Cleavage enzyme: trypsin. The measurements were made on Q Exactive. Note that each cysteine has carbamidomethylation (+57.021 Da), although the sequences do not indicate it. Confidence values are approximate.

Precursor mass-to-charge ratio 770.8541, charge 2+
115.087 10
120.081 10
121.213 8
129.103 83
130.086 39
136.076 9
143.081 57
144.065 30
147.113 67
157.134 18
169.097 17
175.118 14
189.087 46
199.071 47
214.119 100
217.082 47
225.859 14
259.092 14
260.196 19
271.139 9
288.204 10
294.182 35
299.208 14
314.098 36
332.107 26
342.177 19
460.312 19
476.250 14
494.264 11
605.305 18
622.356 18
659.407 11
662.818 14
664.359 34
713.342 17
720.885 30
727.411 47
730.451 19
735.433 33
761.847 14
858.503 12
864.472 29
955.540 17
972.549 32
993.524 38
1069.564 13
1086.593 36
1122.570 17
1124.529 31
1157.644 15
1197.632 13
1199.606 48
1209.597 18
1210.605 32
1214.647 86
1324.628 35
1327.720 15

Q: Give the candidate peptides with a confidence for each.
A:
#1 DTDSEEELKEAFK 99%

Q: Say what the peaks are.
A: y1-H2O at 129.103, y1 at 147.113, b2-H2O at 199.071, b2 at 217.082, a2 at 189.087, y1-NH3 at 130.086, y8 at 993.524, b3-H2O at 314.098, y2 at 294.182, y11 at 1324.628, y6 at 735.433, b3 at 332.107, y5 at 622.356, y10 at 1209.597, y10++ at 605.305, y12++ at 713.342, y9 at 1122.570, y11++ at 662.818, y4-H2O at 476.250, parent-H2O++ at 761.847, y4 at 494.264, imm F at 120.081
Probable co-eluting peptide: AAAIGANNQAAQSILK (2+, m/z 770.93): b2 at 143.081, b3 at 214.119, y2 at 260.196, y4 at 460.312, y6 at 659.407, y7 at 730.451, y8 at 858.503, y9 at 972.549, y10 at 1086.593, y12 at 1214.647